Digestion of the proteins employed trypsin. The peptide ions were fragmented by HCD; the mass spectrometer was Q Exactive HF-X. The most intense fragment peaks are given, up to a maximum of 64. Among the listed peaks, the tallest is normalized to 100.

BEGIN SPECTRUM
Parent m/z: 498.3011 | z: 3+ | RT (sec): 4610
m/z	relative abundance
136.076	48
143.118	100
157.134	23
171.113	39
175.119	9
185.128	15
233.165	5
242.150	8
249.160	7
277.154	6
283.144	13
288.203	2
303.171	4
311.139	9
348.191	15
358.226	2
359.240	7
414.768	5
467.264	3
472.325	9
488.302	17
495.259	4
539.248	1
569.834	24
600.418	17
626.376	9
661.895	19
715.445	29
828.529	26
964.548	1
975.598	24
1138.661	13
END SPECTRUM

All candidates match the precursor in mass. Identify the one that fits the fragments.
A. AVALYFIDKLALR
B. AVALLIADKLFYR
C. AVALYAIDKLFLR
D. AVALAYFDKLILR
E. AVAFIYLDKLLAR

Option A: AVALYFIDKLALR. Count of matched b and y ions: 17 for A, 7 for B, 10 for C, 8 for D and 12 for E.

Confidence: firm
Marked peaks: y1 at 175.119 | y2 at 288.203 | y3 at 359.240 | y4 at 472.325 | y5 at 600.418 | y6 at 715.445 | y6++ at 358.226 | y7 at 828.529 | y7++ at 414.768 | y8 at 975.598 | y8++ at 488.302 | y9 at 1138.661 | y9++ at 569.834 | y10++ at 626.376 | y11++ at 661.895 | b2 at 171.113 | b3 at 242.150 | a2 at 143.118 | internal AL-CO at 157.134 | internal AL at 185.128 | internal LY-CO at 249.160 | internal LY at 277.154 | internal YF-CO at 283.144 | internal YF at 311.139 | internal ALY at 348.191 | internal ALYF at 495.259 | internal YFID at 539.248 | Y immonium at 136.076